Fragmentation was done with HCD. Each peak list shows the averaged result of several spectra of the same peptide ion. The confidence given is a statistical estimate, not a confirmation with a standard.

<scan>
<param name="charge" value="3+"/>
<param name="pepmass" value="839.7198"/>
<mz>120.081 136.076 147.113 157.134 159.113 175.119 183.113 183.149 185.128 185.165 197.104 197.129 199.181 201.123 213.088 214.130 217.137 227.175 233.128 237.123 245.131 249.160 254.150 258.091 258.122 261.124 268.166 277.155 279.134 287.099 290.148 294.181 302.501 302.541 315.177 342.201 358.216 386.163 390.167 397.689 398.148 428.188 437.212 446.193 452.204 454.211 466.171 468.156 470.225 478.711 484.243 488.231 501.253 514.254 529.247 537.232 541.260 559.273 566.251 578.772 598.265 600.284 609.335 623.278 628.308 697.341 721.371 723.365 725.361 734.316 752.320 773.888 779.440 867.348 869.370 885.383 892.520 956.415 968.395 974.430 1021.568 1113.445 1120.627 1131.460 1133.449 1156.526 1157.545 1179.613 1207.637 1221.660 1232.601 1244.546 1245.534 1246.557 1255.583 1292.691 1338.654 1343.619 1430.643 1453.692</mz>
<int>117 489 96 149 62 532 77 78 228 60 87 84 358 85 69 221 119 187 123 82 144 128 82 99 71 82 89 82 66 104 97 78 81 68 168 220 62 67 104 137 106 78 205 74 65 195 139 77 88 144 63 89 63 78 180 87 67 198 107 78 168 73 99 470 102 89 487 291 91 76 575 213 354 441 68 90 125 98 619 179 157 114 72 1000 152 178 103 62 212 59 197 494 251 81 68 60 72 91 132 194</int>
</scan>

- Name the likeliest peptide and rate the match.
  1. IASTDAPC[Carbamidomethyl]SALSVIYTDEGEFDR	99%

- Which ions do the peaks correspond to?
  175.119 [y1 +R]; 290.148 [y2 +D]; 437.212 [y3 +F]; 566.251 [y4 +E]; 623.278 [y5 +G]; 752.320 [y6 +E]; 867.348 [y7 +D]; 968.395 [y8 +T]; 1131.460 [y9 +Y]; 1244.546 [y10 +I]; 1343.619 [y11 +V]; 1430.643 [y12 +S]; 185.128 [b2 +IA]; 488.231 [b5 +STD]; 559.273 [b6 +A]; 974.430 [b10]; 734.316 [y6-H2O]; 1113.445 [y9-H2O]; 254.150 [b3-H2O]; 470.225 [b5-H2O]; 541.260 [b6-H2O]; 885.383 [b9-H2O]; 956.415 [b10-H2O]; 1156.526 [b12-H2O]; 157.134 [a2]; 183.113 [LS-H2O internal]; 201.123 [LS internal]; 249.160 [IY-CO internal]; 258.091 [PC[Carbamidomethyl] internal]; 277.155 [IY internal]; 529.247 [PC[Carbamidomethyl]SAL internal]; 120.081 [imm F]; 136.076 [imm Y]; 1157.545 [b12-H2O isotope]; 1245.534 [y10 isotope]; 1246.557 [y10 2nd isotope]

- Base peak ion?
  For m/z 1131.460, the assignment is y9: the last 9 residues (YTDEGEFDR), charge 1+.